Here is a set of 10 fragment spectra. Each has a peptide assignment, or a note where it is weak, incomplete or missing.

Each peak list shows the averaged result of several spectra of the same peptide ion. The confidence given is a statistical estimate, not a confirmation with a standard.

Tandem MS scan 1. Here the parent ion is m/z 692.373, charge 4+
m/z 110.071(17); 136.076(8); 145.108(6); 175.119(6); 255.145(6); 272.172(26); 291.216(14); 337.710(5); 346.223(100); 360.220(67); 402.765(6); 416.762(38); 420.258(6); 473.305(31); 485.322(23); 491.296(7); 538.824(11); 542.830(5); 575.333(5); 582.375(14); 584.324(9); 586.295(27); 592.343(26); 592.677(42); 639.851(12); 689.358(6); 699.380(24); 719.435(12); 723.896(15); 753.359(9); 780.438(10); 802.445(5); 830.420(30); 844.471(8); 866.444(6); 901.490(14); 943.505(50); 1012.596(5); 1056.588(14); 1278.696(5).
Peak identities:
272.17: b(3)++
110.07: Imm-H
723.90: b(12)++
901.49: b(15)++
291.22: y(1)+
639.85: b(10)++
780.44: b(13)++
753.36: y(5)+
844.47: b(14)++
491.30: y(3)+
866.44: y(6)+
145.11: whole tag
689.36: y(5)-CH4SO+
420.26: y(2)+
802.45: y(6)-CH4SO+
1012.60: b(8)+
575.33: b(9)++
1278.70: b(10)+
Best hit: [+144.1021]-RLEGELVAHEPAIQNVLDM[+15.9949]AEK[+144.1021] (prob. 99%)
Formula: C114[13C]6H200N32[15N]2O38S

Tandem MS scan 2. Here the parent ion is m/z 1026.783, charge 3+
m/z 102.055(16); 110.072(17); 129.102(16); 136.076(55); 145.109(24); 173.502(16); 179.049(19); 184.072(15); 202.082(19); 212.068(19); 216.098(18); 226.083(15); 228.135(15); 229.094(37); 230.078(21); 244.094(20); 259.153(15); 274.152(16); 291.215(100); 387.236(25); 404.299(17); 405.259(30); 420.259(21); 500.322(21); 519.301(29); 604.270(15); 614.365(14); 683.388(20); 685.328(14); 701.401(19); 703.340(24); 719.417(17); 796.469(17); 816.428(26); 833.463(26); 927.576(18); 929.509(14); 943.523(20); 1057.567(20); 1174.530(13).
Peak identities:
291.22: y(1)+
816.43: b(6)+
703.34: b(5)+
145.11: whole tag
420.26: y(2)+
102.06: Imm-E
259.15: b(1)+
604.27: b(4)+
685.33: b(5)-H2O+
1174.53: b(9)+
Best hit: [+144.1021]-NEESVLENDINENNSM[+15.9949]EDT[+79.9663]LQEK[+144.1021] (prob. 65%); alternatively [+144.1021]-NEESVLENDINENNS[+79.9663]M[+15.9949]EDTLQEK[+144.1021] (prob. 25%)
The site of the modification is ambiguous.

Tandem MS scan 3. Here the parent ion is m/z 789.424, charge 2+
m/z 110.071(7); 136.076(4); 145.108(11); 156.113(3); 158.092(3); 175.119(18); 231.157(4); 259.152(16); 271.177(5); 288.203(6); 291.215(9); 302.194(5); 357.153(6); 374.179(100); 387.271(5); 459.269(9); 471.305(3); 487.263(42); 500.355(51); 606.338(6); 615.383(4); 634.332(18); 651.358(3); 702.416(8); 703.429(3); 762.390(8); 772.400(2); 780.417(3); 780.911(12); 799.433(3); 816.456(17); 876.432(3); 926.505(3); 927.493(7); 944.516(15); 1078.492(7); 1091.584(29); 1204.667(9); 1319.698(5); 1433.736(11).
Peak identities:
374.18: b(2)+
500.36: y(4)+
487.26: b(3)+
1091.58: y(9)+
175.12: y(1)+
634.33: b(4)+
816.46: y(7)+
259.15: b(1)+
944.52: y(8)+
780.91: precursor-NH3++
145.11: whole tag
1204.67: y(10)+
459.27: a(3)+
702.42: y(6)+
762.39: b(5)+
1078.49: b(8)+
927.49: y(8)-NH3+
288.20: y(2)+
357.15: b(2)-NH3+
606.34: a(4)+
387.27: y(3)+
1319.70: y(11)+
271.18: y(2)-NH3+
615.38: y(5)+
231.16: a(1)+
876.43: b(6)+
158.09: y(1)-NH3+
799.43: y(7)-NH3+
703.43: y(6)+ M+1
926.51: y(8)-H2O+
780.42: precursor-H2O++
Best hit: [+144.1021]-NDIFQNSDLVLR (prob. 99%)
Formula: C66[13C]3H112N19[15N]O22

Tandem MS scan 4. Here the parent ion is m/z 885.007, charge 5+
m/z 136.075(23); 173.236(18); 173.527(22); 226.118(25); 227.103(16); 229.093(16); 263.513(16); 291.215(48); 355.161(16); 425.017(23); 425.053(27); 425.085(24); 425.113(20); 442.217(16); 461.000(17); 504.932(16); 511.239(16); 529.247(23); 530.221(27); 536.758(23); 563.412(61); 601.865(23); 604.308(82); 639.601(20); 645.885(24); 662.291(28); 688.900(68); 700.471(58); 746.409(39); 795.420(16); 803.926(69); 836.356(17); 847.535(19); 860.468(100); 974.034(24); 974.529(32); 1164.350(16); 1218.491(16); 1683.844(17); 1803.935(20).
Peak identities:
860.47: y(12)++
803.93: y(11)++
688.90: y(9)++
563.41: y(2)+
700.47: y(3)+
291.22: y(1)+
746.41: y(10)++
974.53: y(14)++ M+1
974.03: y(14)++
136.08: Imm-Y
529.25: b(4)-H2O+
601.87: y(7)++
847.54: y(4)+
442.22: b(3)-H2O+
229.09: int(NN)
795.42: y(11)-NH3++
Best hit: [+144.1021]-NNSSNSSNNNNNNSNNSM[+15.9949]NEYNILDDSSNIQFHK[+144.1021]K[+144.1021] (prob. 90%)
Formula: C169[13C]9H278N57[15N]3O70S

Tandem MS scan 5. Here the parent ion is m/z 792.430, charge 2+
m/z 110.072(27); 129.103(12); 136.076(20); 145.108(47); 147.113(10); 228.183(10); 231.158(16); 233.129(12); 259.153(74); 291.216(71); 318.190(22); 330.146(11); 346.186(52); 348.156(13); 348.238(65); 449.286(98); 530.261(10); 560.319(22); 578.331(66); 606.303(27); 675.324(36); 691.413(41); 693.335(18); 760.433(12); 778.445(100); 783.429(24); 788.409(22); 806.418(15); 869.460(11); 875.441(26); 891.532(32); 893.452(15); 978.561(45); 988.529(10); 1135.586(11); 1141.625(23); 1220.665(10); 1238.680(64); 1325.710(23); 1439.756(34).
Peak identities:
778.45: y(6)+
449.29: y(3)+
259.15: b(1)+
291.22: y(1)+
578.33: y(4)+
348.24: y(2)+
1238.68: y(10)+
346.19: b(2)+
145.11: whole tag
978.56: y(8)+
691.41: y(5)+
675.32: b(5)-H2O+
891.53: y(7)+
606.30: b(4)+
875.44: b(7)-H2O+
783.43: precursor-H2O++
1141.63: y(9)+
1325.71: y(11)+
788.41: b(6)-H2O+
560.32: y(4)-H2O+
318.19: a(2)+
136.08: Imm-Y
693.34: b(5)+
231.16: a(1)+
893.45: b(7)+
806.42: b(6)+
348.16: int(SPY)
760.43: y(6)-H2O+
330.15: int(SPY-H2O)
1135.59: b(9)+
988.53: b(8)-H2O+
1220.67: y(10)-H2O+
Best hit: [+144.1021]-NSPYSLSIETGK[+144.1021] (prob. 99%)
Formula: C64[13C]6H114N16[15N]2O23

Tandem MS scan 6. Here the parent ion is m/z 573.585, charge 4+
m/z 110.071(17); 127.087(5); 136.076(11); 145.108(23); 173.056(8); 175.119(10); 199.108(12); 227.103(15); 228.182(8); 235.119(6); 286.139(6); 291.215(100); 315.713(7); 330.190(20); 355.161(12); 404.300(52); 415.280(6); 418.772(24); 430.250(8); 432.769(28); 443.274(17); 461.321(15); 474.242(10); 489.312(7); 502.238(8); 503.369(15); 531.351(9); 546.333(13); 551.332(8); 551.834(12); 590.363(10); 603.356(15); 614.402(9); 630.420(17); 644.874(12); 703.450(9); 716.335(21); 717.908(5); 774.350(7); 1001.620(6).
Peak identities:
291.22: y(1)+
404.30: y(2)+
432.77: b(5)++
145.11: whole tag
630.42: b(3)+
110.07: Imm-H
227.10: int(PE)
503.37: y(3)+
603.36: b(8)++
546.33: b(7)++
199.11: int(PE-CO)
644.87: b(9)-H2O++
355.16: int(QPE)
614.40: y(4)-NH3+
531.35: b(2)+
315.71: b(3)++
489.31: b(6)++
235.12: int(PH)
717.91: b(10)++
Best hit: [+144.1021]-NK[+144.1021]VPHLNNTQPEQVLK[+144.1021] (prob. 99%)
Formula: C93[13C]9H171N28[15N]3O28

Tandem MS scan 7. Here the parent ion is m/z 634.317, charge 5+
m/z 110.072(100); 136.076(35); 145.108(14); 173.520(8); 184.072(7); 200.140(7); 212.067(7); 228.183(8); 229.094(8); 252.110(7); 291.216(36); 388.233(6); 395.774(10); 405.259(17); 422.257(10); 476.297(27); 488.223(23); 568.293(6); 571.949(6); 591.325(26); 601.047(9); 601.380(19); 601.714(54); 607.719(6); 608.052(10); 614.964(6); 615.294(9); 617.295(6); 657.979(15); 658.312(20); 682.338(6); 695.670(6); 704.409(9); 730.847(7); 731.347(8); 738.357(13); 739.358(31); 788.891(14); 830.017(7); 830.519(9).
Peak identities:
110.07: Imm-H
291.22: y(1)+
739.36: b(10)++
476.30: y(3)+
591.33: y(4)+
488.22: b(3)+
658.31: b(14)+++ M+1
405.26: y(2)+
657.98: b(14)+++
145.11: whole tag
788.89: b(11)++
738.36: b(16)+++
615.29: b(13)+++ M+1
704.41: y(5)+
731.35: b(10)-NH3++ M+1
229.09: int(NN)
252.11: int(HN)
730.85: b(10)-NH3++
571.95: b(12)+++
388.23: y(2)-NH3+
682.34: b(9)++
568.29: b(7)++
614.96: b(13)+++
695.67: b(15)+++
Best hit: [+144.1021]-NNDFNNK[+144.1021]NNNVHEEIQHNIDANK[+144.1021] (prob. 99%)
Formula: C124[13C]9H207N42[15N]3O45

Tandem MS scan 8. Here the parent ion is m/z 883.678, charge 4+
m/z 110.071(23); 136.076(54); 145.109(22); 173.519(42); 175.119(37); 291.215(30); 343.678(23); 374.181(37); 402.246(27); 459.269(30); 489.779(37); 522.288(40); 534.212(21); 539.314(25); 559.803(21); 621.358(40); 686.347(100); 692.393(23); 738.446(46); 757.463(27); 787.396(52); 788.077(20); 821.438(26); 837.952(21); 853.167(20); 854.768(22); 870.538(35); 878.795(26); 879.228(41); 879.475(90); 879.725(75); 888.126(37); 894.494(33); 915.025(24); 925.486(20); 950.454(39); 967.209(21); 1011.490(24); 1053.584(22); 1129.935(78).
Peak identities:
686.35: y(6)+
136.08: Imm-Y
787.40: y(7)+
621.36: b(4)+
522.29: b(3)+
950.45: y(8)+
175.12: y(1)+
821.44: b(6)+
1011.49: b(17)++
343.68: y(6)++
692.39: b(5)+
110.07: Imm-H
145.11: whole tag
Best hit: [+144.1021]-MFVVAEADAGSC[+57.0215]LLHEFTISGTTYTPEGEVR (prob. 90%)
Formula: C152[13C]3H239N38[15N]O51S2

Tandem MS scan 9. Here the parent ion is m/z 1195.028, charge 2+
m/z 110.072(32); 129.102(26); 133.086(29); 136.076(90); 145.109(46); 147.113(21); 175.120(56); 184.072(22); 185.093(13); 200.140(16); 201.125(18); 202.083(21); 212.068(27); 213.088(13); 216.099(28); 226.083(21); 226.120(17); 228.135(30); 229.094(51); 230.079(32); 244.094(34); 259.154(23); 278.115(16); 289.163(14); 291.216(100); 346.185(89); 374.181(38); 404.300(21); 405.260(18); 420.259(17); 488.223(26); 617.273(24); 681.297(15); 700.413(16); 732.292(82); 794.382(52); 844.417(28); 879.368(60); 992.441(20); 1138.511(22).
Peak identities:
136.08: Imm-Y
346.19: y(3)+
732.29: b(5)+
879.37: b(6)+
175.12: y(1)+
794.38: y(7)+
145.11: whole tag
374.18: b(2)+
244.09: int(NE)
230.08: int(DN)
216.10: int(NE-CO)
488.22: b(3)+
617.27: b(4)+
259.15: b(1)+
1138.51: y(10)+
202.08: int(DN-CO)
226.08: int(NE-H2O)
992.44: b(7)+
201.13: int(VT)
681.30: y(6)+
289.16: y(2)+
Best hit: [+144.1021]-NDNEDFIC[+57.0215]VTQDLGYDGNR (prob. 99%)
Formula: C96[13C]3H149N28[15N]O38S

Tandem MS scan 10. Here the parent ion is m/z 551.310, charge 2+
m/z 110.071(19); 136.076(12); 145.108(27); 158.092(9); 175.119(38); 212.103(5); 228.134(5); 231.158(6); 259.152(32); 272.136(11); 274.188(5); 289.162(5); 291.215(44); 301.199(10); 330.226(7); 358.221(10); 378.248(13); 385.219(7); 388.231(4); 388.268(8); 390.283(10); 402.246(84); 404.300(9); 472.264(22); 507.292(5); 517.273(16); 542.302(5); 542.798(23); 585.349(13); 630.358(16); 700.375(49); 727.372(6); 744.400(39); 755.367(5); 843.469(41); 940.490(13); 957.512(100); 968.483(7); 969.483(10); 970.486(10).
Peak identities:
402.25: y(3)+
700.38: b(5)+
843.47: y(7)+
744.40: y(6)+
175.12: y(1)+
259.15: b(1)+
145.11: whole tag
542.80: precursor-NH3++
472.26: b(3)+
517.27: y(4)+
630.36: y(5)+
585.35: b(4)+
272.14: y(2)-NH3+
358.22: b(2)+
158.09: y(1)-NH3+
330.23: a(2)+
385.22: y(3)-NH3+
231.16: a(1)+
727.37: y(6)-NH3+
228.13: int(NL)
542.30: precursor-H2O++
289.16: y(2)+
Best hit: [+144.1021]-NVNLDINR (prob. 99%)
Formula: C43[13C]3H80N15[15N]O15

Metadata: Species sampled: Plasmodium falciparum. Spectra were acquired by HCD fragmentation.